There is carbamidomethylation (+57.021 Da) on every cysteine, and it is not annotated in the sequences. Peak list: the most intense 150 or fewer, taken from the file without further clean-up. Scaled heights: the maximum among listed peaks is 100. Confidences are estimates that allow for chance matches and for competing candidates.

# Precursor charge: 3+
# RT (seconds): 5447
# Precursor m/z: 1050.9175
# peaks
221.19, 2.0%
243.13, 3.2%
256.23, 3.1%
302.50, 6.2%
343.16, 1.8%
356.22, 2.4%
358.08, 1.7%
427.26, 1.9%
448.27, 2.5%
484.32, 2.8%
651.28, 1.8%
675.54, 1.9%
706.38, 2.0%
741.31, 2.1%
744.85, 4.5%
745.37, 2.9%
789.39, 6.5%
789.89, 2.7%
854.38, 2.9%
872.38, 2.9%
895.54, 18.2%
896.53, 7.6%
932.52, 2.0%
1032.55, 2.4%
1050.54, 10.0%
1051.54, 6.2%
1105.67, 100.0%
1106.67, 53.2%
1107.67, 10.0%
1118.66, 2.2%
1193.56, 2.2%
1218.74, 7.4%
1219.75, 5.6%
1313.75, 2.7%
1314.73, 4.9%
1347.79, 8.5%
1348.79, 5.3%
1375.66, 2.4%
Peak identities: 484.32 y4, 895.54 y8, 448.27 y8^2, 1105.67 y10 +PL, 1218.74 y11 +I, 1347.79 y12 +E, 343.16 b4, 872.38 b9, 1193.56 b12 +SAY, 741.31 b8-18, 854.38 b9-18, 1375.66 b14-18, 243.13 internal LE, 356.22 internal LLE, 896.53 y8 M+1, 1106.67 y10 M+1, 1107.67 y10 M+2, 1219.75 y11 M+1, 1348.79 y12 M+1
Leading candidate: GGVEDEATLSAYVTIALLEIPLPVTNPIVR
Estimated probability: 0.90
PTMs: none
Monoisotopic mass: 3149.7224 Da
Precursor error: +2.6 ppm
Matched intensity: 78%
Cleavages seen: 8 of 29
Species: Homo sapiens
Precursor neutral mass: 3149.731 Da
Order not fixed by the main ion series: G1-E4, D5-L9, S10-Y12, V13-L18, P21-L22, P23-N26, P27-R30

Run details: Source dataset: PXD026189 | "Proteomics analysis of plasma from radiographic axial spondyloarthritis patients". Origin (species): Homo sapiens. Experimental condition: material: depleted plasma; treatment: adalimumab; clinical group: axial spondyloarthritis, responder. The proteins had been digested by trypsin. Data were collected on Q Exactive HF.